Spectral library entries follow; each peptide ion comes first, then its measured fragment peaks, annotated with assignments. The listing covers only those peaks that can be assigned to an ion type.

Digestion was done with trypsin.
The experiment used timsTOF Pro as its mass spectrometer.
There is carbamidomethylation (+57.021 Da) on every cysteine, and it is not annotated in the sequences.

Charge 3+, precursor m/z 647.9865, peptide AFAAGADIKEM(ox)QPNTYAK
1581.757 [1000] "y14"
1723.843 [903] "y16"
693.357 [692] "y6"
1225.598 [528] "y10"
826.897 [482] "y15++"
661.316 [269] "y11-NH3++"
1338.675 [255] "y11"
1097.501 [216] "y9"
290.155 [196] "b3"
804.386 [156] "y7-NH3"
727.354 [126] "y12++"
762.870 [111] "y13++"
357.176 [108] "int GADI"
402.700 [97] "y7-NH3++"
721.845 [93] "b14-H2O++"
818.401 [89] "y15-NH3++"
596.296 [82] "y5"
Est. probability: 99%

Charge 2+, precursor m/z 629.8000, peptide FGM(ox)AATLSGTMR
765.393 [1000] "y7"
836.431 [856] "y8"
907.468 [711] "y9"
664.346 [512] "y6"
551.261 [432] "y5"
352.131 [242] "b3"
430.209 [113] "b5-CH4SO"
464.229 [97] "y4"
1093.516 [88] "y11-H2O"
818.415 [74] "y8-H2O"
1054.502 [73] "y10"
577.250 [71] "b6-H2O"
889.447 [65] "b10-CH4SO"
644.344 [55] "b7-CH4SO"
531.254 [52] "b6-CH4SO"
276.103 [41] "int GM(ox)A"
347.139 [40] "int GM(ox)AA"
494.204 [35] "b5"
Est. probability: 99%

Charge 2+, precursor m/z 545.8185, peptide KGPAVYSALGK
1090.631 [1000] "precursor"
962.535 [444] "y10"
638.352 [352] "y6"
774.417 [320] "b8"
905.513 [281] "y9"
737.421 [167] "y7"
808.461 [156] "y8"
746.419 [111] "a8"
887.501 [105] "b9"
317.224 [101] "y3"
703.371 [95] "b7"
475.289 [94] "y5"
616.350 [75] "b6"
537.303 [61] "precursor-NH3++"
944.527 [53] "b10"
388.256 [47] "y4"
378.706 [40] "b8-H2O++"
589.297 [37] "int PAVYSA"
916.533 [35] "a10"
464.255 [34] "b10-NH3++"
354.215 [33] "b4"
268.168 [30] "int PAV"
Est. probability: 99%

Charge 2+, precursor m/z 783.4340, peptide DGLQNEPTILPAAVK
909.582 [1000] "y9"
485.310 [504] "y5"
657.285 [494] "b6"
1280.727 [224] "y12"
640.259 [224] "b6-NH3"
1152.670 [219] "y11"
1565.854 [215] "precursor"
1038.624 [136] "y10"
598.394 [134] "y6"
1262.712 [131] "y12-H2O"
511.214 [93] "b5-NH3"
528.243 [82] "b5"
414.200 [55] "b4"
299.173 [54] "int GLQ"
1081.560 [52] "b10"
968.465 [36] "b9"
774.429 [35] "precursor-H2O++"
1020.610 [35] "y10-H2O"
812.525 [35] "y8"
258.149 [34] "a3"
246.185 [27] "y2"
1135.637 [26] "y11-NH3"
1063.539 [26] "b10-H2O"
639.272 [25] "b6-H2O"
388.254 [23] "y4"
855.388 [20] "b8"
1134.657 [19] "y11-H2O"
Est. probability: 99%